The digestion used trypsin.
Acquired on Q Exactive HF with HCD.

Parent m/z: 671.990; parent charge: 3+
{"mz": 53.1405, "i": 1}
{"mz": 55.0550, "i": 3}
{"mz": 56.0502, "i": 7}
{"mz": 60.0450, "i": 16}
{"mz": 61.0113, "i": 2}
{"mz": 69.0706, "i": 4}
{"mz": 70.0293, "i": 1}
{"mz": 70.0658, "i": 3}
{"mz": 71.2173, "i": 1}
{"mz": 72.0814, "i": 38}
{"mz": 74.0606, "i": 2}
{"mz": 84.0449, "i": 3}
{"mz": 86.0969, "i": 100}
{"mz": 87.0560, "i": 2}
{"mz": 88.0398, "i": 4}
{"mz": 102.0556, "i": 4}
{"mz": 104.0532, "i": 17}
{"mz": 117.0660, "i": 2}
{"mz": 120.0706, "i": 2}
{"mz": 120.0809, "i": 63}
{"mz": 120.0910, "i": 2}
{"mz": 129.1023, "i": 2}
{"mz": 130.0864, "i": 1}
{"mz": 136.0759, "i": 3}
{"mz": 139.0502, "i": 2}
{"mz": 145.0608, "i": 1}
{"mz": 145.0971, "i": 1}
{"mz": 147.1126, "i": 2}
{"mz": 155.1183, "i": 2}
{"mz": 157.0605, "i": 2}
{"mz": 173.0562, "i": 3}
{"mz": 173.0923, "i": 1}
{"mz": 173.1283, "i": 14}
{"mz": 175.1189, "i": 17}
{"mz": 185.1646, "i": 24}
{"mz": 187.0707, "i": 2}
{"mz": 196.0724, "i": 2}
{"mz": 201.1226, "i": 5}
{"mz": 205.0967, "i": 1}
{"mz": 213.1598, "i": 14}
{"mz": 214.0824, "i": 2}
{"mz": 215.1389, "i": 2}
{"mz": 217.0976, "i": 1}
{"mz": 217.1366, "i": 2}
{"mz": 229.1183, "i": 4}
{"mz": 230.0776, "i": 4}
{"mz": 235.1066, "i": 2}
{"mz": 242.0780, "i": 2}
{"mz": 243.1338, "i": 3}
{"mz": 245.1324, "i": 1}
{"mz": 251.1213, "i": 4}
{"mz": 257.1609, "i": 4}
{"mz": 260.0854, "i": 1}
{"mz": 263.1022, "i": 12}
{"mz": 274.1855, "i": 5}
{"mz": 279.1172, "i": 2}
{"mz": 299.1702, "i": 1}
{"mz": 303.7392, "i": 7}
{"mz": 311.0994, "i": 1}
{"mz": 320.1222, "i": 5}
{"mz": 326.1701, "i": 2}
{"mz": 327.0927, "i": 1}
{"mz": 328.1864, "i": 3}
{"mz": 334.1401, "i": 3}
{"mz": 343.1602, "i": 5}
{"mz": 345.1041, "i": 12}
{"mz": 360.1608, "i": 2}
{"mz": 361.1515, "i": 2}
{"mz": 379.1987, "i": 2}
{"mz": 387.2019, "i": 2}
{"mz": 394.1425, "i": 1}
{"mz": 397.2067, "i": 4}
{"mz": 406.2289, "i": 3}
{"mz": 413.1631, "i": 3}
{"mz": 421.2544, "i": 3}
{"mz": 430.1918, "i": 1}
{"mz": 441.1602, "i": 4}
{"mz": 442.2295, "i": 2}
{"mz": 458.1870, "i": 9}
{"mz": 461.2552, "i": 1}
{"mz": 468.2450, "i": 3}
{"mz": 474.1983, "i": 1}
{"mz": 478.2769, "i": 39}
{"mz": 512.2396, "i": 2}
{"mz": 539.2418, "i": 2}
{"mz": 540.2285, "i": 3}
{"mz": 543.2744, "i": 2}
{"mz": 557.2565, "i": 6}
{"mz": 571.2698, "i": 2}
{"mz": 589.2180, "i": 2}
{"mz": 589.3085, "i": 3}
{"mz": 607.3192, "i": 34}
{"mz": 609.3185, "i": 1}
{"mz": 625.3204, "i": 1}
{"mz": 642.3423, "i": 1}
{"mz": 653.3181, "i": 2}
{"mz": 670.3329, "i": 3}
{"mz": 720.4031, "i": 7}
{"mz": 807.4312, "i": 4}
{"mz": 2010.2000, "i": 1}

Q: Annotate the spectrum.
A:
175.12 → y1 +R
274.19 → y2 +V
421.25 → y3 +F
478.28 → y4 +G
607.32 → y5 +E
720.40 → y6 +I
807.43 → y7 +S
213.16 → b2 +VL
328.19 → b3 +D
442.23 → b4 +N
557.26 → b5 +D
257.16 → y2-17
461.26 → y4-17
589.31 → y5-18
539.24 → b5-18
540.23 → b5-17
653.32 → b6-17
185.16 → a2
117.07 → int. GS-28
145.06 → int. GS
173.06 → int. DG
173.13 → int. SI-28
187.07 → int. EG
201.12 → int. SI
205.10 → int. GF
215.14 → int. IE-28
217.14 → int. LM-28
229.12 → int. LD
230.08 → int. DN
235.11 → int. FD-28
242.08 → int. DGS-18
243.13 → int. IE
245.13 → int. LM
251.12 → int. MF-28
260.09 → int. DGS
263.10 → int. FD
279.12 → int. MF
320.12 → int. FDG
334.14 → int. EGF
343.16 → int. LDN
345.10 → int. DND
360.16 → int. DLM
394.14 → int. MFD
458.19 → int. LDND
474.20 → int. NDLM
60.05 → immonium S
72.08 → immonium V
84.04 → immonium E-18
86.10 → immonium L/I
87.06 → immonium N
88.04 → immonium D
102.06 → immonium E
104.05 → immonium M
120.08 → immonium F

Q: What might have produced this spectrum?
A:
  VLDNDLMFDGSSIEGFVR - 0.99

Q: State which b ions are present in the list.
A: b2, b3, b4 and b5.